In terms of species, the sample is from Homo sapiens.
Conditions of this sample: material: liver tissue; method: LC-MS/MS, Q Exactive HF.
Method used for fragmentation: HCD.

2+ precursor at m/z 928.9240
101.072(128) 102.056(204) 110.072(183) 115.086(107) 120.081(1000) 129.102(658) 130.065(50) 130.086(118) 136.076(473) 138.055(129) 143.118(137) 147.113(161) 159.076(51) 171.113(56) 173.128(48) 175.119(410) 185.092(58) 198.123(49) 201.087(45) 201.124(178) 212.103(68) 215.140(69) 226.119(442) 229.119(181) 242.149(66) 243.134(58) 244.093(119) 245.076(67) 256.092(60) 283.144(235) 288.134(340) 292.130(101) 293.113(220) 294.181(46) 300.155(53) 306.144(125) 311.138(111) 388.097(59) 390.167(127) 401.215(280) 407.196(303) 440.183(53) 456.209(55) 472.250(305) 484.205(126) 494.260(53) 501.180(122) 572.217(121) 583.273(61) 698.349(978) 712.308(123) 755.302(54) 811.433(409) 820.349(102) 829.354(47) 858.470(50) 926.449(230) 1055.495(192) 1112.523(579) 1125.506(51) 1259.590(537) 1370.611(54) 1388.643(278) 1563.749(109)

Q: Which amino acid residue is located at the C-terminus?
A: The residue is arginine (R).

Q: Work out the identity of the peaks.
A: Imm-F 120.081 | y6 698.349 | y10 1112.523 | y11 1259.590 | Imm-Y 136.076 | y1 175.119 | y7 811.433 | b3-H2O 288.134 | y4 472.250 | y3 401.215 | y12 1388.643 | FY-CO internal 283.144 | y8 926.449 | YE internal 293.113 | Imm-E 102.056 | y9 1055.495 | DI internal 229.119 | DI-CO internal 201.124 | b3 306.144 | FY internal 311.138 | ED internal 245.076 | y12-H2O 1370.611 | FYE internal 440.183 | b2 159.076 | EA internal 201.087

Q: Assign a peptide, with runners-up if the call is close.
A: GTFYEFGEDIPEAPER
Confidence in the match: 0.99

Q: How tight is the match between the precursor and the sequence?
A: The calculated m/z equals 928.9205; accordingly, the error equals +3.8 ppm.